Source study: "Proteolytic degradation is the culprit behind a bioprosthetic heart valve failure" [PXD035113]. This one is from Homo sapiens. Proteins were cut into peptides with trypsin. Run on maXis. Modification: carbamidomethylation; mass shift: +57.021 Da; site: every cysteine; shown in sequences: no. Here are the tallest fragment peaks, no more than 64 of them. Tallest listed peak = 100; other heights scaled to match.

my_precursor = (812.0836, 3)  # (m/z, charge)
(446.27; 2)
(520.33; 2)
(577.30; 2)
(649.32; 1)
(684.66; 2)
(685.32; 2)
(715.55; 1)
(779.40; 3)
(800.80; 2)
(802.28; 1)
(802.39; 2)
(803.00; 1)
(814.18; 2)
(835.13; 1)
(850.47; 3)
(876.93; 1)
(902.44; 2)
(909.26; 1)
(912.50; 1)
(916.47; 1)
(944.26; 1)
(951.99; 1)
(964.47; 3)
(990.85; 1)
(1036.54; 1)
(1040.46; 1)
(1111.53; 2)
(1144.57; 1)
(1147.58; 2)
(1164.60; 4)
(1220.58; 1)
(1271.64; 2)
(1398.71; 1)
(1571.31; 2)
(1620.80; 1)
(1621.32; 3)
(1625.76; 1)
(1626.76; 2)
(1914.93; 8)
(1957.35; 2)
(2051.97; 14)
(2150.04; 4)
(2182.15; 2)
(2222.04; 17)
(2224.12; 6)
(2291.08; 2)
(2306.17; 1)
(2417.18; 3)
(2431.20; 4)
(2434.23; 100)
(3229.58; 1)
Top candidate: VIAVHYLDETEQWEKFGLEK
Certainty: fairly high
PTMs: none; Elemental formula: C113H168N26O34; Mass error: +3.0 ppm; Source protein: Complement C3 (C3, P01024); Residues: 1022-1041; Observed mass: 2433.229 Da
Peak identities:
446.27,y4
520.33,b5
850.47,y7
1036.54,y8
1111.53,y18++
1144.57,b19++
1147.58,y9-NH3
1164.60,y9
1398.71,b12
1914.93,y15
2051.97,y16
2222.04,y18
2434.23,precursor